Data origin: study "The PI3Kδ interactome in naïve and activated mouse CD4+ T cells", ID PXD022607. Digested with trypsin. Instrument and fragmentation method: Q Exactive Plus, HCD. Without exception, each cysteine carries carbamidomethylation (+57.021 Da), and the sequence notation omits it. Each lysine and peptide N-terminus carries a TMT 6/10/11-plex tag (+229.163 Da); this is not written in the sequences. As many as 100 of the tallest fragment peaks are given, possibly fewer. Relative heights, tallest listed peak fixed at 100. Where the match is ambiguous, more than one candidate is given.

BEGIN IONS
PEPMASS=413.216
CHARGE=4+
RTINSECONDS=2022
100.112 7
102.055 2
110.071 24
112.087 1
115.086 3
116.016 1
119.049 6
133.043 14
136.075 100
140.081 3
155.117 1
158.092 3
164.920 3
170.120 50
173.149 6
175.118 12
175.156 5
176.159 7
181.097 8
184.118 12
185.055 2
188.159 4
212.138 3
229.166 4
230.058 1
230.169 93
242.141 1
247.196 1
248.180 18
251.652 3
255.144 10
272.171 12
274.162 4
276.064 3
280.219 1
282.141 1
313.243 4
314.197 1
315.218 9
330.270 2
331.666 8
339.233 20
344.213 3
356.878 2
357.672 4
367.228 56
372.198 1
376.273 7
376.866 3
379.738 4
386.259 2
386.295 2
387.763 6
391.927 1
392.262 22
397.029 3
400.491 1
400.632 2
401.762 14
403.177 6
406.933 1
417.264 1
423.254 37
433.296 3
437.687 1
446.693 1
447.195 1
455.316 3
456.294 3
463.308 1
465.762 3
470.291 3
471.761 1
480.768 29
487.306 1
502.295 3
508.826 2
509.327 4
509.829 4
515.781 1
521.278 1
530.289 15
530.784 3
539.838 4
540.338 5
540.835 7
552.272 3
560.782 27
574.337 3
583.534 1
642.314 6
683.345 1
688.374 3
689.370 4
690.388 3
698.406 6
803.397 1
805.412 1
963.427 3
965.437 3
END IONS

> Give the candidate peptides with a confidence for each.
HYCDSEKPR
How sure: 0.99

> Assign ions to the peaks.
y1 175.12
y2 272.17
y3^2+ 315.22
y4^2+ 379.74
y5^2+ 423.25
y6^2+ 480.77
y7^2+ 560.78
y8^2+ 642.31
b1 367.23
b1^2+ 184.12
b2 530.29
b4^2+ 403.18
b5^2+ 446.69
y1-NH3 158.09
y2-NH3 255.14
y6-H2O^2+ 471.76
y7-NH3^2+ 552.27
b5-H2O^2+ 437.69
a1 339.23
a2 502.30
int. CD 276.06
int. KP 455.32
int. EK 487.31
int. SEK 574.34
E immonium 102.06
H immonium 110.07
R-NH3 immonium 112.09
C(cam) immonium 133.04
Y immonium 136.08
cleaved tag 230.17
b5^2+ M+1 447.20

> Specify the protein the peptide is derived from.
Testin (Tes, P47226), residues 294 to 302; it is shared, with other genes numbering 1.